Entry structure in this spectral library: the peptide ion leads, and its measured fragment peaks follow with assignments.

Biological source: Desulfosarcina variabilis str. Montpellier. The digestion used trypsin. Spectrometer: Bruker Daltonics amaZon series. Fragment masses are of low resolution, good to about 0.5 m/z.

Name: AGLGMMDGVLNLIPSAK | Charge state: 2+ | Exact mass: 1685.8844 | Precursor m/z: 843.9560
m/z 384.3 (0.07) [y4-H2O];
m/z 387.0 (0.05);
m/z 402.3 (1.00) [y4];
m/z 430.0 (0.04);
m/z 515.3 (0.12) [y5];
m/z 676.3 (0.05) [b7];
m/z 695.2 (0.03);
m/z 722.8 (0.04);
m/z 740.2 (0.03);
m/z 742.8 (0.04);
m/z 743.4 (0.03);
m/z 749.6 (0.03);
m/z 765.4 (0.03);
m/z 773.8 (0.03);
m/z 779.8 (0.03);
m/z 782.4 (0.10);
m/z 794.6 (0.03);
m/z 800.6 (0.06);
m/z 817.7 (0.03);
m/z 826.4 (0.04);
m/z 835.1 (0.18) [precursor-H2O++];
m/z 835.5 (0.03);
m/z 837.9 (0.19);
m/z 839.8 (0.17);
m/z 902.8 (0.04);
m/z 905.0 (0.04);
m/z 908.6 (0.07);
m/z 927.5 (0.03) [b10-H2O];
m/z 930.0 (0.04);
m/z 940.2 (0.06);
m/z 945.7 (0.04);
m/z 947.1 (0.04);
m/z 950.0 (0.03);
m/z 952.4 (0.03);
m/z 953.6 (0.08);
m/z 978.7 (0.04);
m/z 979.1 (0.05);
m/z 1004.0 (0.04);
m/z 1012.6 (0.03);
m/z 1041.4 (0.03) [b11-H2O];
m/z 1059.0 (0.09);
m/z 1059.6 (0.03) [b11];
m/z 1083.0 (0.04);
m/z 1087.6 (0.05);
m/z 1103.4 (0.03);
m/z 1108.4 (0.04);
m/z 1109.2 (0.04);
m/z 1116.2 (0.04);
m/z 1117.3 (0.03);
m/z 1121.6 (0.03);
m/z 1126.7 (0.04) [y11];
m/z 1127.8 (0.03) [y11 M+1];
m/z 1172.7 (0.13) [b12];
m/z 1257.9 (0.03);
m/z 1258.8 (0.04);
m/z 1267.8 (0.15) [b13-H2O];
m/z 1270.9 (0.05);
m/z 1285.8 (0.95) [b13];
m/z 1382.8 (0.03) [b14];
m/z 1388.8 (0.04) [y13]
$$$$
Confidence: near certain

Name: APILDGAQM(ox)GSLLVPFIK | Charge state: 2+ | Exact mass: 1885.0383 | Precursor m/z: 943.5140
m/z 245.0 (0.01);
m/z 260.2 (0.01);
m/z 358.3 (0.03);
m/z 486.4 (0.02);
m/z 504.4 (1.00) [y4];
m/z 510.4 (0.04) [b5];
m/z 603.4 (0.13) [y5];
m/z 692.8 (0.02);
m/z 716.8 (0.02);
m/z 717.6 (0.03);
m/z 766.4 (0.02) [b8];
m/z 803.2 (0.02);
m/z 803.4 (0.02);
m/z 817.0 (0.02);
m/z 822.2 (0.02);
m/z 857.7 (0.02);
m/z 871.0 (0.02);
m/z 888.5 (0.03);
m/z 911.5 (0.03);
m/z 912.1 (0.04);
m/z 913.5 (0.02) [b9];
m/z 928.8 (0.02);
m/z 934.6 (0.23) [precursor-H2O++];
m/z 938.3 (0.01);
m/z 939.4 (0.02);
m/z 959.0 (0.02);
m/z 970.0 (0.02);
m/z 973.7 (0.03) [y9];
m/z 989.6 (0.02);
m/z 1000.2 (0.01);
m/z 1005.0 (0.02);
m/z 1006.3 (0.02);
m/z 1023.4 (0.02);
m/z 1029.4 (0.02);
m/z 1048.4 (0.02);
m/z 1055.6 (0.02);
m/z 1056.6 (0.01);
m/z 1059.6 (0.02);
m/z 1067.3 (0.02);
m/z 1070.2 (0.02);
m/z 1112.6 (0.01);
m/z 1121.8 (0.02);
m/z 1151.0 (0.01);
m/z 1170.7 (0.03) [b12];
m/z 1248.8 (0.01);
m/z 1266.7 (0.02) [b13-NH3];
m/z 1270.8 (0.02);
m/z 1283.8 (0.14) [b13];
m/z 1320.0 (0.02);
m/z 1364.9 (0.15) [b14-H2O];
m/z 1376.9 (0.01);
m/z 1378.0 (0.03);
m/z 1378.9 (0.02);
m/z 1382.8 (0.88) [b14];
m/z 1494.8 (0.01)
$$$$
Confidence: near certain